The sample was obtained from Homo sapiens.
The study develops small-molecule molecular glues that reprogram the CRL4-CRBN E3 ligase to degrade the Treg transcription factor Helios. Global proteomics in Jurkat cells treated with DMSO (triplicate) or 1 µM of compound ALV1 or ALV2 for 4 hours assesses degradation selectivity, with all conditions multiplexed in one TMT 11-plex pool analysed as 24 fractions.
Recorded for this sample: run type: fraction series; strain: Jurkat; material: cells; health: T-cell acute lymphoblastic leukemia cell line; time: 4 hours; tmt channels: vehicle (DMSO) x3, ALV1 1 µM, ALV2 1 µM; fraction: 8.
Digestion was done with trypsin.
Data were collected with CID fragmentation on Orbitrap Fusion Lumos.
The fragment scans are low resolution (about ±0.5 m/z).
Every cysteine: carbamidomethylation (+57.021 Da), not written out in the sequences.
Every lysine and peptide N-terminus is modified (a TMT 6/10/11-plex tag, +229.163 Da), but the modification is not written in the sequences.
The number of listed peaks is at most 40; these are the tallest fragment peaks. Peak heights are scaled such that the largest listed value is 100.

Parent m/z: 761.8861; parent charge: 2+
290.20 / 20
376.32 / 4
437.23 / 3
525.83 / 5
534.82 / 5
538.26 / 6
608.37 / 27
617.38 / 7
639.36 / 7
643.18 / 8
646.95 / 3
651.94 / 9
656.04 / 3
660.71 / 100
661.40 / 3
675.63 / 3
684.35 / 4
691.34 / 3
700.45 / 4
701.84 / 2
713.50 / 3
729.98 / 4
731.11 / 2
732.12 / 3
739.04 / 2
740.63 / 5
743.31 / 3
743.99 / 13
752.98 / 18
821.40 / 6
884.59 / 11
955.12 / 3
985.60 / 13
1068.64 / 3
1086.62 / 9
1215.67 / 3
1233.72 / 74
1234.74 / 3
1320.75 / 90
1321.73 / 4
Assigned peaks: {"290.20": "y3", "437.23": "y4", "538.26": "y5", "639.36": "y6", "684.35": "b4", "752.98": "parent-H2O²⁺", "821.40": "y8-H2O", "884.59": "b6", "985.60": "b7", "1068.64": "b8-H2O", "1086.62": "b8", "1215.67": "b9-H2O", "1233.72": "b9", "1234.74": "b9 iso1", "1320.75": "b10", "1321.73": "b10 iso1"}
Assignment: GYSFSLTTFSPS
Match probability: 99%
Lower-ranked matches: none
Modified residues: only the fixed ones; Bond coverage: 6 of 11; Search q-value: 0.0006; Protein's organism: Homo sapiens; Measured neutral mass: 1521.758 Da